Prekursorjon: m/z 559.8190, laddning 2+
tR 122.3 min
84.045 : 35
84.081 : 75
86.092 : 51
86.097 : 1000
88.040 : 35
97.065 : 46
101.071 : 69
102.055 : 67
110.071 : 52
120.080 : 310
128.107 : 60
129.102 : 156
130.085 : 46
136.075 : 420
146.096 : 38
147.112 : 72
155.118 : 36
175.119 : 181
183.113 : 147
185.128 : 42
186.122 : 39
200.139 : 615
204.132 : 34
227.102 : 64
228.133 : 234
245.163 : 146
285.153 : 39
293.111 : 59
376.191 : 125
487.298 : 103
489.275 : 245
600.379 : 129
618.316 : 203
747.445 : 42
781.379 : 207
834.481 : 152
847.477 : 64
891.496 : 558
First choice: NLGSFLALQR, firm, 99%
PTMs: none
Monoisotopic mass: 1117.6244 Da
Precursor error: -0.8 ppm
Share of listed intensity explained: 59%
Bond coverage: 6 of 9
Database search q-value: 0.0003
Protein: Adhesion G protein-coupled receptor B1 (Adgrb1, Q3UHD1)
Protein's organism: Mus musculus
Measured neutral mass: 1117.623 Da
Labelled peaks: [(84.045, "immonium Q-NH3"), (86.097, "immonium L/I"), (101.071, "immonium Q"), (120.080, "immonium F"), (175.119, "y1+"), (185.128, "internal LA"), (200.139, "a2+"), (228.133, "b2+"), (285.153, "b3+"), (487.298, "y4+"), (600.379, "y5+"), (747.445, "y6+"), (834.481, "y7+"), (891.496, "y8+")]

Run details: The sample was taken from Mus musculus. The sample: material: whole brain lysate immunoprecipitate; treatment: anti-Gαo IP, GDP; dose: 100 µM nucleotide; extract: gel plug in-gel tryptic digest. Protease used: trypsin. Spectra were acquired on Q Exactive Plus.